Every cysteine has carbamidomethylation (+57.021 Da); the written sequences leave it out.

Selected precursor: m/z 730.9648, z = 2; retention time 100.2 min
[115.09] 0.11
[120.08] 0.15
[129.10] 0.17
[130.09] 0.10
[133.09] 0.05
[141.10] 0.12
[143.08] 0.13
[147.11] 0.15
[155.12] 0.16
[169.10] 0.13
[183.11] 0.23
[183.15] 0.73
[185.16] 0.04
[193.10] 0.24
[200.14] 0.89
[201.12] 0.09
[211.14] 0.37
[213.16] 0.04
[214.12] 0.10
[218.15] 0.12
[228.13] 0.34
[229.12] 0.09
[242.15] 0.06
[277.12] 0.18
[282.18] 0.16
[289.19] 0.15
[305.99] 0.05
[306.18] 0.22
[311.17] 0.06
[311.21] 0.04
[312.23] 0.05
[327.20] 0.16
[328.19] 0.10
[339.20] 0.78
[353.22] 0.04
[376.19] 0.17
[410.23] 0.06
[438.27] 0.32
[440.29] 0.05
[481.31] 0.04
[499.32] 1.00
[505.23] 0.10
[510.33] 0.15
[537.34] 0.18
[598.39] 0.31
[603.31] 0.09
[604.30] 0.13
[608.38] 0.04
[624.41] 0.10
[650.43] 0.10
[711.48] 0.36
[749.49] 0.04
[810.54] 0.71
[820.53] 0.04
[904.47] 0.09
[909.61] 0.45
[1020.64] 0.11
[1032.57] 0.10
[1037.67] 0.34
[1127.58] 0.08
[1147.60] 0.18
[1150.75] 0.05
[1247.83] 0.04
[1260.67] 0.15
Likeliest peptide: (carb)-VAPIQVVIVPIAAK, probability 0.85
Mods: carbamylation on the N-terminus
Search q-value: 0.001
Source protein: Proline--tRNA ligase 2 (proS2, Q18CD7)
Position in protein: 290-303
Taxon: Clostridioides difficile
Order taken from the database: P10-I11
Fragment assignments: 499.32 y5+ | 200.14 y2-H2O+ | 339.20 int. PIQ | 810.54 y8+ | 909.61 y9+ | 711.48 y7+ | 1037.67 y10+ | 438.27 int. PIQV | 598.39 y6+ | 537.34 int. PIQVV | 129.10 y1-H2O+ | 282.18 int. API | 327.20 int. QVV | 147.11 y1+ | 289.19 y3+ | 143.08 b1+ | 218.15 y2+ | 1020.64 y10-NH3+ | 115.09 a1+ | 650.43 int. PIQVVI | 214.12 b2+ | 624.41 y12++ | 130.09 y1-NH3+ | 201.12 y2-NH3+ | 311.17 b3+ | 440.29 int. IQVV | 312.23 int. VVI | 1150.75 y11+ | 353.22 int. PIAA

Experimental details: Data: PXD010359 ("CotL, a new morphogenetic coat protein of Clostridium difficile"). The material is from Clostridioides difficile 630. Sample conditions: strain: 630; material: spores; extract: total spore proteins, urea 8 M. Protease used: trypsin. Fragmentation: HCD; instrument: Q Exactive HF.